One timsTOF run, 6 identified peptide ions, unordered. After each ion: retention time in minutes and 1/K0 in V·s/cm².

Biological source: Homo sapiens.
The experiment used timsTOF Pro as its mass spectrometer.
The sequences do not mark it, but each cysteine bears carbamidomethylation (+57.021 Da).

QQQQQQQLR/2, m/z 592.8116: 2.0 min, 1/K0 0.887
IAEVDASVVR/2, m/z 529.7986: 39.9 min, 1/K0 0.856
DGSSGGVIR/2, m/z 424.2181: 16.6 min, 1/K0 0.769
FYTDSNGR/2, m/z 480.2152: 20.1 min, 1/K0 0.825
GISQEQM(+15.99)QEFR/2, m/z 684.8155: 29.8 min, 1/K0 0.951
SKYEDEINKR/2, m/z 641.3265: 17.5 min, 1/K0 0.927